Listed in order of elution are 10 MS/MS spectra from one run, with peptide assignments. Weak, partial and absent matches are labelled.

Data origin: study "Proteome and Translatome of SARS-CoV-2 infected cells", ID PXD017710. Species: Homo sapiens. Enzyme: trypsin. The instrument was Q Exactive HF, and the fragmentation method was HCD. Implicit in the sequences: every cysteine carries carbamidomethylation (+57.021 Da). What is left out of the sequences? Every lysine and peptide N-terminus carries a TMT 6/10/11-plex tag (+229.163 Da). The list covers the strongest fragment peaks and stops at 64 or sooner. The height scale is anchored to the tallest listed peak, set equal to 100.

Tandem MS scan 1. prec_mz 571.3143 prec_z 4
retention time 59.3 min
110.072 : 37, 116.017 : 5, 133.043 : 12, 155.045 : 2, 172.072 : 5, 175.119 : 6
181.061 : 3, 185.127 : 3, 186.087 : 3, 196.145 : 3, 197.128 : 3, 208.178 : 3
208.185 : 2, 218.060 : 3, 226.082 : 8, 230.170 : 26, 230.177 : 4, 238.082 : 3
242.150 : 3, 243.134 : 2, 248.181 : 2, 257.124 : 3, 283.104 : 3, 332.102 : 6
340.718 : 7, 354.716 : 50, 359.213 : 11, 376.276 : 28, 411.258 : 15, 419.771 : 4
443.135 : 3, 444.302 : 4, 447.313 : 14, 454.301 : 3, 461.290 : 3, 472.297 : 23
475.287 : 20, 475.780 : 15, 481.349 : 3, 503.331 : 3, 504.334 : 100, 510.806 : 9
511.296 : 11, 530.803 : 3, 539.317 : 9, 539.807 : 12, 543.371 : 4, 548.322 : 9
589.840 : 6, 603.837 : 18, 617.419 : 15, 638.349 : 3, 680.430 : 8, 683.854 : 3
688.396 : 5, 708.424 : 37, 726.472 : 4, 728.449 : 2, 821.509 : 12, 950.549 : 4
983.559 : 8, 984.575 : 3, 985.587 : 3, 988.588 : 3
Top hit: EIVHIQ[+0.9840]AGQCGNQIGAK
Confidence: possible, 45%
Close rivals: EIVHLQ[+0.9840]AGQCGNQIGAK (possible, 45%); EIVHIQAGQ[+0.9840]CGNQIGAK (unlikely, 5%)
Measured neutral mass: 2281.228 Da
Matched peaks, taking the likeliest candidate: y1 376.276 | y2 447.313 | y3 504.334 | y4 617.419 | b1 359.213 | b2 472.297 | b4 708.424 | b4++ 354.716 | b5 821.509 | b5++ 411.258 | b6 950.549 | b6++ 475.780 | b7++ 511.296 | b8++ 539.807 | b9++ 603.837 | b10++ 683.854 | y5-NH3 728.449 | b8-H2O++ 530.803 | a2 444.302 | a3 543.371 | a4 680.430 | internal GN 172.072 | internal GQ 186.087 | internal CG 218.060 | internal QI 242.150 | internal IQ[+0.9840] 243.134 | internal AGQ 257.124 | internal CGN 332.102 | immonium H 110.072 | immonium C(cam) 133.043 | cleaved tag 230.170

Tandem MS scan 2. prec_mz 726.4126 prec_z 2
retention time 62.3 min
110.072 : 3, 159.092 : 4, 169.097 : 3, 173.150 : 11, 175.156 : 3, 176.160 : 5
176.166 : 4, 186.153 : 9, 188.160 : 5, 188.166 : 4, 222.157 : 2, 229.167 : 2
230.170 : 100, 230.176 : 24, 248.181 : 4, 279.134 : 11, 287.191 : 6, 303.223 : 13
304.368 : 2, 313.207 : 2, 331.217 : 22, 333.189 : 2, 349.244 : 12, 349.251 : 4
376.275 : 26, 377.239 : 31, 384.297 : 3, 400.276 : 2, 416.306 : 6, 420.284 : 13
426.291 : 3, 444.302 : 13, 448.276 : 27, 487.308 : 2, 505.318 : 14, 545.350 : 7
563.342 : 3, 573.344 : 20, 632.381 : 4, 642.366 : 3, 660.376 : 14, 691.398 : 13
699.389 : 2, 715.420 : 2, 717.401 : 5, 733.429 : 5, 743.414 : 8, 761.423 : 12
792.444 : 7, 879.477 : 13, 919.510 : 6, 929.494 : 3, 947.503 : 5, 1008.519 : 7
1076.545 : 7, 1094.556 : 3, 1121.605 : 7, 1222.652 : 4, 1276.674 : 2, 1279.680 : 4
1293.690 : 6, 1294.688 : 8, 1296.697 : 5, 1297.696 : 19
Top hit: TLESTWEK
Confidence: confident, 99%
Chemical formula: C60[13C]8H108N12[15N]2O20 | Calculated monoisotopic mass: 1450.8073 Da | Backbone bonds with an ion: 7 of 7 | Species: Homo sapiens | Measured neutral mass: 1450.811 Da
Matched peaks: y1 376.275 | y2 505.318 | y3 691.398 | y4 792.444 | y5 879.477 | y6 1008.519 | y7 1121.605 | b1 331.217 | b2 444.302 | b3 573.344 | b4 660.376 | b5 761.423 | b6 947.503 | b7 1076.545 | y2-H2O 487.308 | b2-H2O 426.291 | b4-H2O 642.366 | b5-H2O 743.414 | b6-H2O 929.494 | a1 303.223 | a2 416.306 | a3 545.350 | a4 632.381 | a5 733.429 | a6 919.510 | parent-H2O++ 717.401 | immonium W 159.092 | cleaved tag 230.170

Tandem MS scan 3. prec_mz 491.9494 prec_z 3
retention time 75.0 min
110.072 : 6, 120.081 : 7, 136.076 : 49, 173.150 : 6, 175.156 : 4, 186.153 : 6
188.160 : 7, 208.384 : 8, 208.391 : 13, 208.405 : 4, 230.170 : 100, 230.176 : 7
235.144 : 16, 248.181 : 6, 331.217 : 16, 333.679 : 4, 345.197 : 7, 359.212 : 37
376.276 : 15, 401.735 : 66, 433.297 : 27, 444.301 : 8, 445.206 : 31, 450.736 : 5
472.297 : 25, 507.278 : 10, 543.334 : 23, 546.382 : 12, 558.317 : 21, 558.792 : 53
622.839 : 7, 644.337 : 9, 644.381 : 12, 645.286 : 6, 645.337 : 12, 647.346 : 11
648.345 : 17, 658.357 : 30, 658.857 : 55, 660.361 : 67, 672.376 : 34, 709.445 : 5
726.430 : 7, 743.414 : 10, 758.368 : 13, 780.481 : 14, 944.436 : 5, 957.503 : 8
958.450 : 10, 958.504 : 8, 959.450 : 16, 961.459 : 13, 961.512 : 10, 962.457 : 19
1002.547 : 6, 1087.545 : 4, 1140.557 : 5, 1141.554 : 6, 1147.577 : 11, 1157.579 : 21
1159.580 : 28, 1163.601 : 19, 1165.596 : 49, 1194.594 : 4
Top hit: EIAEAYLGK and a sodium ion in place of a proton (+21.982 Da), position not fixed by the fragments
Confidence: probable, 90%
Species: Homo sapiens | Measured neutral mass: 1472.826 Da
Matched peaks: y1 376.276 | y2 433.297 | y3 546.382 | y4 709.445 | y5 780.481 | y7 1002.547 | y8++ 558.317 | b1 359.212 | b2 472.297 | b3 543.334 | a1 331.217 | a2 444.301 | immonium Y 136.076 | cleaved tag 230.170

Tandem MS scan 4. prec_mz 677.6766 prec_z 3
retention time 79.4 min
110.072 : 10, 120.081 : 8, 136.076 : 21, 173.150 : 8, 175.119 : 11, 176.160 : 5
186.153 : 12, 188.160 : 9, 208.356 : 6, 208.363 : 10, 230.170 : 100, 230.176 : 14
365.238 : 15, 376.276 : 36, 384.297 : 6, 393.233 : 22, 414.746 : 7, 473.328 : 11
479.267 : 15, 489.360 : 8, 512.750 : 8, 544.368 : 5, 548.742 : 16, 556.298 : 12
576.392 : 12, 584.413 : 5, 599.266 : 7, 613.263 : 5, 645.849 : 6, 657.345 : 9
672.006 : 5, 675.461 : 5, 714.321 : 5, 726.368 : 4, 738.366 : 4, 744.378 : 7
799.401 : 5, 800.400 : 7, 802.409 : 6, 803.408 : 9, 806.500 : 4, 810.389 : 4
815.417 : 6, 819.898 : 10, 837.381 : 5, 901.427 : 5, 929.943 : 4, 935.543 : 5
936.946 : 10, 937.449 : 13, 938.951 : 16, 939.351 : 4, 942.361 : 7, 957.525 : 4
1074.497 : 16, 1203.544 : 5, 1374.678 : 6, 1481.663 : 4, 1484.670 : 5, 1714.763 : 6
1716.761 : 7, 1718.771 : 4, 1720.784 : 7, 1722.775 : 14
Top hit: YYTSASGDEMVSLK plus a sodium ion in place of a proton (+21.982 Da), site not determined
Confidence: probable, 90%
Species: Homo sapiens | Measured neutral mass: 2030.008 Da
Matched peaks: y1 376.276 | y2 489.360 | y3 576.392 | y4 675.461 | y5 806.500 | y6 957.525 | y6++ 479.267 | y11 1374.678 | y12++ 738.366 | y13++ 819.898 | b1 393.233 | b2 556.298 | b3 657.345 | b4 744.378 | b5 815.417 | b8 1074.497 | b4-H2O 726.368 | a1 365.238 | parent-NH3+++ 672.006 | immonium Y 136.076 | cleaved tag 230.170

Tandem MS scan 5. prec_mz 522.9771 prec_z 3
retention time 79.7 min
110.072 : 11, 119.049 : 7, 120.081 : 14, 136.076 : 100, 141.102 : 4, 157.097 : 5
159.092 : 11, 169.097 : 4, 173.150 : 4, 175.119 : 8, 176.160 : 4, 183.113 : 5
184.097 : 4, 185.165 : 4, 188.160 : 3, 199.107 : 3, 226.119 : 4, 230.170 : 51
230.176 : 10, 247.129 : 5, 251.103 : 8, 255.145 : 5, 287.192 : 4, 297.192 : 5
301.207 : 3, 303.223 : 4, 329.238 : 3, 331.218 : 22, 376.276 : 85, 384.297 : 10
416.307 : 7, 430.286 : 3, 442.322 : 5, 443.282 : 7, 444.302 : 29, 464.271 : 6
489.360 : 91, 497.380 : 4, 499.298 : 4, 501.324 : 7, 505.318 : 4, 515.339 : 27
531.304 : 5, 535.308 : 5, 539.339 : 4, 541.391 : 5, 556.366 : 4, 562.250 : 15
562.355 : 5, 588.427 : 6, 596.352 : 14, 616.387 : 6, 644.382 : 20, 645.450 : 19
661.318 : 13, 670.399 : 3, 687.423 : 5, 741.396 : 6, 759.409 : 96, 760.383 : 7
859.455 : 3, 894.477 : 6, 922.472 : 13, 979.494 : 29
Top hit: TIAQ[+0.9840]DYGVLK
Confidence: confident, 99%
Chemical formula: C66[13C]8H121N13[15N]2O21 | Calculated monoisotopic mass: 1565.9071 Da | Backbone bonds with an ion: 9 of 9 | Species: Homo sapiens | Measured neutral mass: 1565.909 Da
Matched peaks: y1 376.276 | y2 489.360 | y3 588.427 | y4 645.450 | b1 331.218 | b2 444.302 | b3 515.339 | b4 644.382 | b5 759.409 | b6 922.472 | b7 979.494 | b5-H2O 741.396 | a1 303.223 | a2 416.307 | a4 616.387 | a6 894.477 | internal GV 157.097 | immonium Y 136.076 | cleaved tag 230.170

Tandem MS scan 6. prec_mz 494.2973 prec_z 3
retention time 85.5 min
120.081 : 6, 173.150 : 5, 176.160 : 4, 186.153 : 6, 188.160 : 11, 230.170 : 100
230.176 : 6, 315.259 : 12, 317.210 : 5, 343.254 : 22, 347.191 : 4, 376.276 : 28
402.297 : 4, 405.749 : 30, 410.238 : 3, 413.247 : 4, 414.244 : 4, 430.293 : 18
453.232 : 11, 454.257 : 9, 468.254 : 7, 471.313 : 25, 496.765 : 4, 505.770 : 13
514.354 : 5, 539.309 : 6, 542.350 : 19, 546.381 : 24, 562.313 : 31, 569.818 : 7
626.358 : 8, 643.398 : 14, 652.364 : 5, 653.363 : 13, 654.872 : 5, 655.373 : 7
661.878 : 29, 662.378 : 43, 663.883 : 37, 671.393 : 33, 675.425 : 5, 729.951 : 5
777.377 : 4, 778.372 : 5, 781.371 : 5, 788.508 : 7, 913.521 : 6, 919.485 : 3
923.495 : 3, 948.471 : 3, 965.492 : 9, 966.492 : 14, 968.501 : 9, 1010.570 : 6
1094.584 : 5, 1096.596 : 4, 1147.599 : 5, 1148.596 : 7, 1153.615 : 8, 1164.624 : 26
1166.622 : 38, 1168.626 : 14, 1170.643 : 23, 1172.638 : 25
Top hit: LQAEIEGLK with a sodium ion in place of a proton (+21.982 Da) (unlocalised)
Confidence: probable, 90%
Species: Homo sapiens | Measured neutral mass: 1479.870 Da
Matched peaks: y1 376.276 | y3 546.381 | y5++ 405.749 | y7 1010.570 | y8++ 569.818 | b1 343.254 | b2 471.313 | b3 542.350 | b4 671.393 | a1 315.259 | a3 514.354 | a4 643.398 | cleaved tag 230.170

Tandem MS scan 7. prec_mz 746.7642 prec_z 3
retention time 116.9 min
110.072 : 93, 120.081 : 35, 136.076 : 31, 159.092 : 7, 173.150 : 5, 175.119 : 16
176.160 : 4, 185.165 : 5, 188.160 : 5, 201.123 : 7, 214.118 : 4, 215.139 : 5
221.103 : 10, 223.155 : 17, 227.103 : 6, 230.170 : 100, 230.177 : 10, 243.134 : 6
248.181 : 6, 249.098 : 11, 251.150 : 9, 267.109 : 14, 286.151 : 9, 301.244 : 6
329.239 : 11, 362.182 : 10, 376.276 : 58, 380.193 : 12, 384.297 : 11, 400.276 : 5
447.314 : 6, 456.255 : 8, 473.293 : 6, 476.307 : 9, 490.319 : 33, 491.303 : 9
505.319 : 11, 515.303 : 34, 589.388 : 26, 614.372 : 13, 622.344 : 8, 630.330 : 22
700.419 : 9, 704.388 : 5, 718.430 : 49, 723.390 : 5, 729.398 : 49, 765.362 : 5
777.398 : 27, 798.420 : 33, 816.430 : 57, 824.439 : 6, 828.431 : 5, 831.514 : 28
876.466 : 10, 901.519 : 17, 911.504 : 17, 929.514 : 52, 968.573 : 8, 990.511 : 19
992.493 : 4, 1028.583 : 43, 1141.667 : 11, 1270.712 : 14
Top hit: GLDVDSLVIEHIQ[+0.9840]VNK
Confidence: confident, 99%
Chemical formula: C94[13C]8H170N22[15N]2O31 | Calculated monoisotopic mass: 2237.2673 Da | Backbone bonds with an ion: 14 of 15 | Species: Homo sapiens | Measured neutral mass: 2237.271 Da
Matched peaks: y1 376.276 | y2 490.319 | y3 589.388 | y4 718.430 | y5 831.514 | y6 968.573 | b2 400.276 | b3 515.303 | b4 614.372 | b5 729.398 | b6 816.430 | b7 929.514 | b8 1028.583 | b9 1141.667 | b10 1270.712 | b11++ 704.388 | y2-NH3 473.293 | y4-H2O 700.419 | b6-H2O 798.420 | b7-H2O 911.504 | a7 901.519 | internal SL 201.123 | internal VN 214.118 | internal IE-CO 215.139 | internal HI-CO 223.155 | internal IE 243.134 | internal EH-H2O 249.098 | internal HI 251.150 | internal EH 267.109 | internal IEH-H2O 362.182 | internal IEH 380.193 | immonium H 110.072 | cleaved tag 230.170

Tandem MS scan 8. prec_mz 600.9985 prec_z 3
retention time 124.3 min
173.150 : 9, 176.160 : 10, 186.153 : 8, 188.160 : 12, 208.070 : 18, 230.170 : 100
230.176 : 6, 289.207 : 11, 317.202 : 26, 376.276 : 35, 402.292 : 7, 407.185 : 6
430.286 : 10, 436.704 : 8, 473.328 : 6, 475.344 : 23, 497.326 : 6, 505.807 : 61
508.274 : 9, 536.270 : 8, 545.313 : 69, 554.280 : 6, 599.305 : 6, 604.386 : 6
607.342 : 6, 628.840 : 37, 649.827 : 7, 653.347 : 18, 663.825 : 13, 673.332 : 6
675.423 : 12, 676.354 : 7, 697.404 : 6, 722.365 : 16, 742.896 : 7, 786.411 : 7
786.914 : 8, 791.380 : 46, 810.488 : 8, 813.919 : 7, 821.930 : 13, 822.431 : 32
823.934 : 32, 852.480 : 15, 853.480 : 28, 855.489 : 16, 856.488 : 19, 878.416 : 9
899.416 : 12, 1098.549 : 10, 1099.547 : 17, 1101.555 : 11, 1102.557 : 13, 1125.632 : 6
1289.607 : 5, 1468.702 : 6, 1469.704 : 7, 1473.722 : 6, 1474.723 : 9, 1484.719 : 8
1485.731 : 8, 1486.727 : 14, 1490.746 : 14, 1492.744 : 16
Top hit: SLDMDSIIAEVK with a sodium ion in place of a proton (+21.982 Da); the site is not settled
Confidence: probable, 90%
Species: Homo sapiens | Measured neutral mass: 1799.974 Da
Matched peaks: y1 376.276 | y2 475.344 | y4 697.404 | y5 810.488 | y7++ 505.807 | y8 1125.632 | y9++ 628.840 | y11++ 742.896 | b1 317.202 | b2 430.286 | b3 545.313 | b4 676.354 | b5 791.380 | b6 878.416 | a1 289.207 | a2 402.292 | cleaved tag 230.170

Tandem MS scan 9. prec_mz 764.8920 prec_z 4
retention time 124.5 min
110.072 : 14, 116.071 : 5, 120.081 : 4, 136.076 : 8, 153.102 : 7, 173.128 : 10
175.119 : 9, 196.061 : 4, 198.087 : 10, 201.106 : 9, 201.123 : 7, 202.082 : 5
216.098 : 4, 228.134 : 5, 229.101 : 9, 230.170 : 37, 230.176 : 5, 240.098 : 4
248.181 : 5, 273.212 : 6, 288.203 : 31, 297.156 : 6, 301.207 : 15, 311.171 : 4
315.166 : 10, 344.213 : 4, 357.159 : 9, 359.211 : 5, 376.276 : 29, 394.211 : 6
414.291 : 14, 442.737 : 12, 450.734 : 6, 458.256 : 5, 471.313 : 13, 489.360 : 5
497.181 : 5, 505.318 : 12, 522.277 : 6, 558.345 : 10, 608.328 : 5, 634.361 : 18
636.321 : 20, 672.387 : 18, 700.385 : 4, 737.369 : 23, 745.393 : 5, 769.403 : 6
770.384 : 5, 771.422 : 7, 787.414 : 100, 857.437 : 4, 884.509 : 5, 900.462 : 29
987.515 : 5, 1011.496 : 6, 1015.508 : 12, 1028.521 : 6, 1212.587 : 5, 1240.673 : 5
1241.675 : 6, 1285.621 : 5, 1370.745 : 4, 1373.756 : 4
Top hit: ALGSNDPMQSILNSLEQQHEEEK as its M+1 isotope
Confidence: confident, 98%
Chemical formula: C123[13C]8H213N33[15N]2O46S | Calculated monoisotopic mass: 3054.5334 Da | Backbone bonds with an ion: 13 of 22 | Species: Homo sapiens | Measured neutral mass: 3055.539 Da (M+1 peak)
Matched peaks: y1 376.276 | y2 505.318 | y3 634.361 | y5 900.462 | y5++ 450.734 | y6 1028.521 | y8 1285.621 | b1 301.207 | b2 414.291 | b3 471.313 | b4 558.345 | b5 672.387 | b6 787.414 | b8 1015.508 | y4-H2O 745.393 | y6-NH3 1011.496 | b6-H2O 769.403 | b6-NH3 770.384 | b10-H2O 1212.587 | a1 273.212 | a8 987.515 | internal SI-CO 173.128 | internal QS-H2O 198.087 | internal PM-CO 201.106 | internal SI 201.123 | internal SN 202.082 | internal QS 216.098 | internal LN 228.134 | internal PM 229.101 | internal LNS-H2O 297.156 | internal LNS 315.166 | internal PMQ 357.159 | immonium H 110.072 | cleaved tag 230.170

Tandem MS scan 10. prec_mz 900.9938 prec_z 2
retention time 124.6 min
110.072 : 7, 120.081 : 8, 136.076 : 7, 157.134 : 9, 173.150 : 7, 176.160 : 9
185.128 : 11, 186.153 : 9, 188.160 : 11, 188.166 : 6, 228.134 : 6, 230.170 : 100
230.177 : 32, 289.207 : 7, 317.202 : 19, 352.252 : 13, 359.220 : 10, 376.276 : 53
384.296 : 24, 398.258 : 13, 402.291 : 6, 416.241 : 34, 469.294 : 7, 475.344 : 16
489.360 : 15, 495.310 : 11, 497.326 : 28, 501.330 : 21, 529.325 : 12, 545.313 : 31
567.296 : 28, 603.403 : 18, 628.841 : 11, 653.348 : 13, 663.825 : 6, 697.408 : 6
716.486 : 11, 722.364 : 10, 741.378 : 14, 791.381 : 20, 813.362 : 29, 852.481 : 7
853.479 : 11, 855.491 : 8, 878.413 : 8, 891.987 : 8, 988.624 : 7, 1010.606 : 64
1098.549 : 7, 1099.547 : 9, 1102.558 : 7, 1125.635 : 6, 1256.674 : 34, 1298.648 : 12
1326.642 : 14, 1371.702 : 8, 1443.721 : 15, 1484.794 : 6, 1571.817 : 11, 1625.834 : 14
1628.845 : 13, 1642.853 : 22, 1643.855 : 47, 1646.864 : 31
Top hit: SLDMDSIIAEVK with a sodium ion in place of a proton (+21.982 Da); the site is not settled
Confidence: probable, 90%
Species: Homo sapiens | Measured neutral mass: 1799.973 Da
Matched peaks: y1 376.276 | y2 475.344 | y4 697.408 | y7 1010.606 | y8 1125.635 | y9 1256.674 | y9++ 628.841 | y10 1371.702 | y11 1484.794 | b1 317.202 | b3 545.313 | b5 791.381 | b6 878.413 | b10 1326.642 | a1 289.207 | a2 402.291 | a10 1298.648 | parent-H2O++ 891.987 | cleaved tag 230.170